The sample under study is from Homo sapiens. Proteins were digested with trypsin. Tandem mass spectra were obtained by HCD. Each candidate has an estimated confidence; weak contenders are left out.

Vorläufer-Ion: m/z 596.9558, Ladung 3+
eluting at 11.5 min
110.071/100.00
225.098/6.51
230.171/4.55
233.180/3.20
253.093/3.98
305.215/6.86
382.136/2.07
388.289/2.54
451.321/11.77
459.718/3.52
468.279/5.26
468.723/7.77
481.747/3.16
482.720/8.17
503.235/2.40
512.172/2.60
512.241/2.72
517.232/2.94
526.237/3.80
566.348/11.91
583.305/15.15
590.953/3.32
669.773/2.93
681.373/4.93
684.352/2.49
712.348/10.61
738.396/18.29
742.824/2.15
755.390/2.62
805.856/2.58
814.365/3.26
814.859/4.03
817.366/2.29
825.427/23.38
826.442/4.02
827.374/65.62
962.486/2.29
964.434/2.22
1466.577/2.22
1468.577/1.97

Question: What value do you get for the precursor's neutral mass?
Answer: Applying (m/z − 1.00728) × 3 yields 1787.846 Da.

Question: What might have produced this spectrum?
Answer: [TMTpro]-YDEDHSGDDK[TMTpro] - firm, 99%

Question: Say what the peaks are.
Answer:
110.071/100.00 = imm. H
225.098/6.51 = internal HS
230.171/4.55 = none
233.180/3.20 = none
253.093/3.98 = internal DH
305.215/6.86 = tag ion
382.136/2.07 = internal EDH
388.289/2.54 = none
451.321/11.77 = y1
459.718/3.52 = none
468.279/5.26 = b1
468.723/7.77 = none
481.747/3.16 = y6(2+)
482.720/8.17 = b5(2+)
503.235/2.40 = none
512.172/2.60 = none
512.241/2.72 = none
517.232/2.94 = b6-18(2+)
526.237/3.80 = b6(2+)
566.348/11.91 = y2
583.305/15.15 = b2
590.953/3.32 = precursor-18(3+)
669.773/2.93 = b9(2+)
681.373/4.93 = y3
684.352/2.49 = a3
712.348/10.61 = b3
738.396/18.29 = y4
742.824/2.15 = none
755.390/2.62 = none
805.856/2.58 = none
814.365/3.26 = none
814.859/4.03 = none
817.366/2.29 = none
825.427/23.38 = y5
826.442/4.02 = none
827.374/65.62 = b4
962.486/2.29 = y6
964.434/2.22 = b5
1466.577/2.22 = none
1468.577/1.97 = none